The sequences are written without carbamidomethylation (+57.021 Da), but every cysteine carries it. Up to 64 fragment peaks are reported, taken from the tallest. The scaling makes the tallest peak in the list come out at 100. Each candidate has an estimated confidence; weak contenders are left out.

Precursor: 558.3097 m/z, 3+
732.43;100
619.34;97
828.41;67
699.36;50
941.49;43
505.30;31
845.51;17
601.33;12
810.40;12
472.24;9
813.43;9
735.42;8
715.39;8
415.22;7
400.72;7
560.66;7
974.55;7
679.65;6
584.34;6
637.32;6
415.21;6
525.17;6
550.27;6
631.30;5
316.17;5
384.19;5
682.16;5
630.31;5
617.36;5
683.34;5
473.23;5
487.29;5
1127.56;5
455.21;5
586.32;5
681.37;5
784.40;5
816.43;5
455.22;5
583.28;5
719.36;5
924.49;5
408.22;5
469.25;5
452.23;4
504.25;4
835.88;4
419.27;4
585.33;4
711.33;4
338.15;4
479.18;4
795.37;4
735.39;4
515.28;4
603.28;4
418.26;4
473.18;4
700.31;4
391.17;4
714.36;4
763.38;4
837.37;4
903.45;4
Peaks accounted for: 418.26 y4; 505.30 y5 +S; 619.34 y6 +N; 732.43 y7 +L; 845.51 y8 +I; 974.55 y9 +E; 584.34 b6; 699.36 b7 +D; 828.41 b8 +E; 941.49 b9 +I; 487.29 y5-H2O; 601.33 y6-H2O; 715.39 y7-NH3; 810.40 b8-H2O
Sequence: GAVKDIDEILNSVTAK (prob. 90%)
Modified residues: none
Calculated mass: 1671.9043 Da
Explained intensity: 65%
Bond coverage: 7 of 15
Neutral mass: 1671.907 Da
Order taken from the database: G1-I6, V13-K16

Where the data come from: The specimen is from Flavobacterium johnsoniae. Experimental condition: medium: CYE medium. Proteolytic enzyme: trypsin. Acquired on timsTOF Pro.